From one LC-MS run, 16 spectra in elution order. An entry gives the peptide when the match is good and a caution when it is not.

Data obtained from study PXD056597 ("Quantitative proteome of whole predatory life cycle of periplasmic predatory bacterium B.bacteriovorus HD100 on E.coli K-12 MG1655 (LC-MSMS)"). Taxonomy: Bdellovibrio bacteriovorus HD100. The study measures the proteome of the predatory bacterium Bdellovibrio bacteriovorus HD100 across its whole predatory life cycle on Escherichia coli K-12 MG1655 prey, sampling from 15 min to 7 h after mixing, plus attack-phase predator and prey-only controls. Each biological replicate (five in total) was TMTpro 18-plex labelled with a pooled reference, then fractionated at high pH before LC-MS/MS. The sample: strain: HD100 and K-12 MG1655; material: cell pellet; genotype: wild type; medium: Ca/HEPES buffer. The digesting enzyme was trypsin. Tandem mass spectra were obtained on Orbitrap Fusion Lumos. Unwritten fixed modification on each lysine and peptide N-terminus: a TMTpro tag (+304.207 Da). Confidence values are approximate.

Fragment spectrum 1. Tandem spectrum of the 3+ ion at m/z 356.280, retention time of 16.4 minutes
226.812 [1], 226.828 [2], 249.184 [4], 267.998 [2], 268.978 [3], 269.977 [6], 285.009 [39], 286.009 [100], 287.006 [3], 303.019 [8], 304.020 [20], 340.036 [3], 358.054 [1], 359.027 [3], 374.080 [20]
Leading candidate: no reliable match

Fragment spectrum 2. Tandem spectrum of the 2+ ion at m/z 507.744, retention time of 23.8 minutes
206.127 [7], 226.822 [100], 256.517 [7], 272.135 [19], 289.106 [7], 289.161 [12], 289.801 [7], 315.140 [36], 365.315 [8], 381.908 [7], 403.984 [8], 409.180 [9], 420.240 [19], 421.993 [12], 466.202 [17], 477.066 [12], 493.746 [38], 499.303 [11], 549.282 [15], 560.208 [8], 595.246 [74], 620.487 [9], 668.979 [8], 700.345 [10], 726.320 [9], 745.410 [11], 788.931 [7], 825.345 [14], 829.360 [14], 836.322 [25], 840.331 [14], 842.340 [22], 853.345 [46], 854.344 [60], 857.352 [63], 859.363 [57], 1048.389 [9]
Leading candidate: no reliable match

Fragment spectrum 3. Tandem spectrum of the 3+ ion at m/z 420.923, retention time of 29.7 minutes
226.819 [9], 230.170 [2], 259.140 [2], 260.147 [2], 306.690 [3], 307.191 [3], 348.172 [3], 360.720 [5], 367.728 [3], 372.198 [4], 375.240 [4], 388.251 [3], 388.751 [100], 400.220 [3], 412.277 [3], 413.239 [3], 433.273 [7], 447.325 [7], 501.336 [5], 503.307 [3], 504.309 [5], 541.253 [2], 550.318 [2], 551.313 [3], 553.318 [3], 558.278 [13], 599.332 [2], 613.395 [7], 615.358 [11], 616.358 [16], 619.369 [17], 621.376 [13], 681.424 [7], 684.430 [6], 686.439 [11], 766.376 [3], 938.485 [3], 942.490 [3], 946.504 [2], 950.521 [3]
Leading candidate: unassigned

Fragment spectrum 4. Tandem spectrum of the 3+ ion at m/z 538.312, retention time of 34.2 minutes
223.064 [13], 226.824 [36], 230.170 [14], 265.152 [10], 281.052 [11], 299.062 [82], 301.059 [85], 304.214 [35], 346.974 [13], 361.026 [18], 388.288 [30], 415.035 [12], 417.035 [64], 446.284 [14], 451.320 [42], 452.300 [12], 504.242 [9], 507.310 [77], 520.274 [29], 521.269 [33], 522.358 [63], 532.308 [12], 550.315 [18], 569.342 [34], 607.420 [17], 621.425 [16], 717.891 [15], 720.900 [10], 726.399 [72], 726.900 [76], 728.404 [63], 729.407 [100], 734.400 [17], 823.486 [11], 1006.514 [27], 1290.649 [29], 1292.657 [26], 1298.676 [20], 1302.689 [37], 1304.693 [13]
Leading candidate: no peptide assigned

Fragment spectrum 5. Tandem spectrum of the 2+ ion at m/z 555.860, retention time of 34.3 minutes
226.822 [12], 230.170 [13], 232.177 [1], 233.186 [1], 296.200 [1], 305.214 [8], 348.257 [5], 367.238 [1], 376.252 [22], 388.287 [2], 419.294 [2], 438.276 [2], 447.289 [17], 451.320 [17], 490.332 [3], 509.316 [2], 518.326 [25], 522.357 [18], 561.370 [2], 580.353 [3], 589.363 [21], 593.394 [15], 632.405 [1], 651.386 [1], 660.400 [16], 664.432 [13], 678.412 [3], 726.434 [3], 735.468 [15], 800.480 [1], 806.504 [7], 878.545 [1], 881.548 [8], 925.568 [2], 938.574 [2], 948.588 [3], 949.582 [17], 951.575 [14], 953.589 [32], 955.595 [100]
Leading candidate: no confident match

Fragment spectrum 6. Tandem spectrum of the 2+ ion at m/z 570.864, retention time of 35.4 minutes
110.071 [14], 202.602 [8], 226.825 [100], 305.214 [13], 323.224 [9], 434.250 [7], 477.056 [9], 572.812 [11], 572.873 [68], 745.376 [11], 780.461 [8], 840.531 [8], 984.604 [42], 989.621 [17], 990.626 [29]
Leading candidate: no reliable match

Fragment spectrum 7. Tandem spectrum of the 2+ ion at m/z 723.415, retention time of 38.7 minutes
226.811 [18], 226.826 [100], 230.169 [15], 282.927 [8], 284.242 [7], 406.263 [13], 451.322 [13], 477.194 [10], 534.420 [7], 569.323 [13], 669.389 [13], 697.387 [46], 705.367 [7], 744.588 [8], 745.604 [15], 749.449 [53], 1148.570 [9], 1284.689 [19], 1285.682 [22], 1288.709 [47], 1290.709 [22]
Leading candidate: not identified

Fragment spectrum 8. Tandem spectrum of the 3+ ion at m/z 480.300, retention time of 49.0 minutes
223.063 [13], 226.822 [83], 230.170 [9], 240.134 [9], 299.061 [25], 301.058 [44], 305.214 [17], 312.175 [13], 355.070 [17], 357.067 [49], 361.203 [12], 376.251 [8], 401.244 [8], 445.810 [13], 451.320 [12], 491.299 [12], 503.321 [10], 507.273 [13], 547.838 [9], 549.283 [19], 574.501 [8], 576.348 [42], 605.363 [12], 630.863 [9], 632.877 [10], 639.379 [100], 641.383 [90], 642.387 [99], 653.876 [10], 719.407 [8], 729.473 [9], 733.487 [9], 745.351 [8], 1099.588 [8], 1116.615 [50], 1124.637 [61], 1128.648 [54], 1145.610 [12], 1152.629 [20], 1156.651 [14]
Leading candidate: EDKLGIR
Est. probability: 80%
Also possible: nothing close
Fragment assignments:
* 305.214 = whole tag
* 445.810 = y5^2
* 491.299 = b3^2
* 503.321 = y6^2
* 547.838 = b4^2
* 549.283 = b2
* 576.348 = b5^2

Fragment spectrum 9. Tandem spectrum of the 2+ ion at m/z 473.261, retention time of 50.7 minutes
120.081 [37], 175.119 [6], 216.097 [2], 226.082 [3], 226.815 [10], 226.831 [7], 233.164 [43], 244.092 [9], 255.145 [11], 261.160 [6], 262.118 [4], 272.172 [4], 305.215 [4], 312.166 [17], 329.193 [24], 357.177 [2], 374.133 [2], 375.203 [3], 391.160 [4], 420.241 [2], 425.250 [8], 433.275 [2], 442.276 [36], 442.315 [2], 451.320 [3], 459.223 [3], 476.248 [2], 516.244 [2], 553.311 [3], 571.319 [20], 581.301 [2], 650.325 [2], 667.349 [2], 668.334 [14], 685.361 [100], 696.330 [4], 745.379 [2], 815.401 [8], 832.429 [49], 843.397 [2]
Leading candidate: not identified

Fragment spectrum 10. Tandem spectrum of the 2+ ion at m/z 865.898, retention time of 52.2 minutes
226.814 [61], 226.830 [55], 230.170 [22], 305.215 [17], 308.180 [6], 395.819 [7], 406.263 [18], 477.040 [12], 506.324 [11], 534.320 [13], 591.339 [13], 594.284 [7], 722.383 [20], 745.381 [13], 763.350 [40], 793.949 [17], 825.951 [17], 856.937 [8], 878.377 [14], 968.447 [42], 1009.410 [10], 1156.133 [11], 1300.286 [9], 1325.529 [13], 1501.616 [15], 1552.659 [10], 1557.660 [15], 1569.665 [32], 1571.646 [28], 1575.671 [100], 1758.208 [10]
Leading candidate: not identified

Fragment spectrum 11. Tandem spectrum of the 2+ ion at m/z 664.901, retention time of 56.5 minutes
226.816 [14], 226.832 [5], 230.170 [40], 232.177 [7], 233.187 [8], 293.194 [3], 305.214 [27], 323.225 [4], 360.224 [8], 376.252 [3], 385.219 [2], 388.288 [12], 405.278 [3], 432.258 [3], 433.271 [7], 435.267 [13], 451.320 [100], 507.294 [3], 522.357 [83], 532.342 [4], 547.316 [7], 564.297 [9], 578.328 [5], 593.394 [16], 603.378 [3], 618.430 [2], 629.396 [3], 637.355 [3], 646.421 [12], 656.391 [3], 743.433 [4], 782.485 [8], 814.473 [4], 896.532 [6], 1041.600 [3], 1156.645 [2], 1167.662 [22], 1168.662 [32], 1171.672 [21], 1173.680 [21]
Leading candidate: QNPVAINLR
Est. probability: 85%
Also possible: nothing close
Explained intensity: 14%
Fragment assignments:
* 305.214 = whole tag
* 385.219 = y3-NH3
* 405.278 = a1
* 433.271 = b1
* 547.316 = b2
* 656.391 = parent-NH3^2
* 743.433 = b4
* 782.485 = y7
* 814.473 = b5
* 896.532 = y8
* 1041.600 = b7

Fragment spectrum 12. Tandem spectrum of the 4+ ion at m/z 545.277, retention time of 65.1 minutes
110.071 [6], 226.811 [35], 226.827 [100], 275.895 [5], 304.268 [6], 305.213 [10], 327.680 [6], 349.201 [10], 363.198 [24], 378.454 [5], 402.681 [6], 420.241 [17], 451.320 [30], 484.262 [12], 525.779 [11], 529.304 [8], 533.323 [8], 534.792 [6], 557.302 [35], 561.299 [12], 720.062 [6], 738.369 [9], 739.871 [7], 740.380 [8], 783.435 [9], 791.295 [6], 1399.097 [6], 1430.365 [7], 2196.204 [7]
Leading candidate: unidentified

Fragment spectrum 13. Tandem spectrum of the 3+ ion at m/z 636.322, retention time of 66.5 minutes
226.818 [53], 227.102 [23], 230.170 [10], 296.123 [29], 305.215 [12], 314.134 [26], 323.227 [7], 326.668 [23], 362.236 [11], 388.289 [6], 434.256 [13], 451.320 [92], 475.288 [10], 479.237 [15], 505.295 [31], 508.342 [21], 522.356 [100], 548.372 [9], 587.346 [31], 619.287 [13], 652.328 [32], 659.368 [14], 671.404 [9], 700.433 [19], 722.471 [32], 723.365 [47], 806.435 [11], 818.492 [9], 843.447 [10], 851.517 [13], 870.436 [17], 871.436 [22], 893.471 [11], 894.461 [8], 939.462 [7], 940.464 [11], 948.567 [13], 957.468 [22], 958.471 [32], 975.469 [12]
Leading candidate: not identified
Part of the spectrum fits: EAM[+15.9949]AFSPESLAK/3 at m/z 635.68, with y1 451.320, b2 505.295, y2 522.356, b3 652.328, y4 722.471, b4 723.365, y5 851.517, b5 870.436, y6 948.567, b6 957.468

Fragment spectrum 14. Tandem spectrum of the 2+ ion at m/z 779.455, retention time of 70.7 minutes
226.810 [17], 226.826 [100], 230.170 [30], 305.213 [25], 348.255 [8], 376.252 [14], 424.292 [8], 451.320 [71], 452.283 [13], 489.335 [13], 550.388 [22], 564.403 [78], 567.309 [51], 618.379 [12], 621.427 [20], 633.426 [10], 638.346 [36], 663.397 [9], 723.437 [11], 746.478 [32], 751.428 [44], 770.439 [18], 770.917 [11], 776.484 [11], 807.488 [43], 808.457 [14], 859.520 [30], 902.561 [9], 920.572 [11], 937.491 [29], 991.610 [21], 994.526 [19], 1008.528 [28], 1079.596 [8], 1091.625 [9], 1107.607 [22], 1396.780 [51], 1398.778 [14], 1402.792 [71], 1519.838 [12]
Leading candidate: FEGAVEGLK
Est. probability: 55%
Also possible: nothing close
Fragment assignments:
* 305.213 = whole tag
* 424.292 = a1
* 451.320 = y1
* 452.283 = b1
* 564.403 = y2
* 621.427 = y3
* 638.346 = b3
* 808.457 = b5
* 902.561 = y6-H2O
* 920.572 = y6
* 937.491 = b6
* 994.526 = b7
* 1107.607 = b8

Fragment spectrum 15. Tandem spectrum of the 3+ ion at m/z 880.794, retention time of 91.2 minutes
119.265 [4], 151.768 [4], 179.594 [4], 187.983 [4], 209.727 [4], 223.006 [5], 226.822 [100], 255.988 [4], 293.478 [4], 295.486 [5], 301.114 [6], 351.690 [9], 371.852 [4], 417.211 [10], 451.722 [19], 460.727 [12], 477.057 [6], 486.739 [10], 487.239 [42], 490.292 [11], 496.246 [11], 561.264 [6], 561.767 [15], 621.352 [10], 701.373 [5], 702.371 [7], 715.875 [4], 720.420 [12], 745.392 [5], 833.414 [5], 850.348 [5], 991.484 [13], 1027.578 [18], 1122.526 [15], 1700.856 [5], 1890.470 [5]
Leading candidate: not identified

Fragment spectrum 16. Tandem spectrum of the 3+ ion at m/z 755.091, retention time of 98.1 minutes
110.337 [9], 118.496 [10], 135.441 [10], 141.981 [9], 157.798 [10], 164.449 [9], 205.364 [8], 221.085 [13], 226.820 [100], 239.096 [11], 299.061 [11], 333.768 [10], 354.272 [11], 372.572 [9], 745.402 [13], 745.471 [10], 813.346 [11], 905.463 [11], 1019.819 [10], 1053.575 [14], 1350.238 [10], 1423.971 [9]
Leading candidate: no peptide assigned